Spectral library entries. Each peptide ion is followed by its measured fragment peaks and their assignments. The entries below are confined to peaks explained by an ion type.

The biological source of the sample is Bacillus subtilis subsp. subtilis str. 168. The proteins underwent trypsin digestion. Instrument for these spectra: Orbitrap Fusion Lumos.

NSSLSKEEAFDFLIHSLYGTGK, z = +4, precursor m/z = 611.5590
(174.0871,283) (a2) / (202.0820,400) (b2) / (431.7246,180) (y8(2+)) / (488.2662,98) (y9(2+)) / (525.2659,74) (y5) /
(544.8079,121) (y10(2+)) / (607.0562,392) (p-H2O(4+)) / (607.3051,999) (p-NH3(4+)) / (607.5557,563) (p-NH3(4+) 13C) / (618.3422,174) (y11(2+)) /
(618.8434,179) (y11(2+) 13C) / (675.8558,308) (y12(2+)) / (681.3456,272) (y18(3+)) / (719.0406,352) (y19(3+)) / (725.3827,256) (y7) /
(748.0510,802) (y20(3+)) / (777.0620,111) (y21(3+)) / (784.9094,152) (y14(2+)) / (785.4097,164) (y14(2+) 13C) / (862.4417,138) (y8) /
(913.9505,83) (y16(2+)) / (975.5280,94) (y9)
Confidence: firm

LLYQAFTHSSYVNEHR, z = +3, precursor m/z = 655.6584
(136.0756,135) (Y immonium) / (175.1187,34) (y1) / (199.1804,377) (a2) / (227.1753,296) (b2) / (292.1291,69) (int. YQ) /
(312.1780,72) (y2) / (363.1663,44) (int. YQA) / (390.2390,69) (b3) / (555.2632,79) (y4) / (564.7632,62) (y9(2+)) /
(580.2700,98) (y14(3+)) / (580.6039,191) (y14(3+) 13C) / (615.2867,34) (y10(2+)) / (615.7877,46) (y10(2+) 13C) / (649.9876,64) (p-NH3(3+)) /
(688.8206,129) (y11(2+)) / (724.3401,247) (y12(2+)) / (724.8412,278) (y12(2+) 13C) / (779.8613,75) (y13-NH3(2+)) / (780.3578,128) (y13-NH3(2+) 13C) /
(788.3693,233) (y13(2+)) / (817.3948,47) (y6) / (869.9005,999) (y14(2+)) / (904.4276,61) (y7) / (926.4427,112) (y15(2+)) /
(991.4593,87) (y8) / (1128.5144,34) (y9) / (1129.5170,45) (y9 13C) / (1229.5692,37) (y10)
Confidence: firm

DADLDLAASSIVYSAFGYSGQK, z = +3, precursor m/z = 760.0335
(120.0809,185) (F immonium) / (136.0757,403) (Y immonium) / (147.1127,149) (y1) / (187.0715,240) (b2) / (302.0984,699) (b3) /
(332.1924,322) (y3) / (415.1822,332) (b4) / (419.2258,485) (y4) / (530.2101,347) (b5) / (582.2899,277) (y5) /
(639.3104,956) (y6) / (643.2943,419) (b6) / (714.3302,386) (b7) / (785.3699,431) (b8) / (786.3781,999) (y7) /
(857.4161,568) (y8) / (944.4474,692) (y9) / (1054.5061,300) (b11-H2O) / (1107.5111,772) (y10) / (1206.5789,346) (y11)
Confidence: firm

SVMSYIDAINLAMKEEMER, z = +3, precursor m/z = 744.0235
(159.1129,929) (a2) / (175.1191,67) (y1) / (187.1078,503) (b2) / (219.0800,76) (int. MS) / (318.1484,135) (b3) /
(387.1697,70) (b4-H2O) / (405.1802,94) (b4) / (550.2324,109) (b5-H2O) / (625.7971,85) (y10(2+)) / (681.9894,323) (y17(3+)) /
(717.8585,73) (y12(2+)) / (738.0201,89) (p-H2O(3+)) / (775.3707,502) (y13(2+)) / (821.3860,80) (y6) / (831.9127,827) (y14(2+)) /
(913.4445,476) (y15(2+)) / (947.9556,64) (y16-H2O(2+)) / (952.4223,100) (y7) / (956.9600,994) (y16(2+)) / (1022.4801,999) (y17(2+)) /
(1136.5411,70) (y9) / (1250.5846,184) (y10) / (1363.6689,65) (y11) / (1549.7308,86) (y13)
Confidence: firm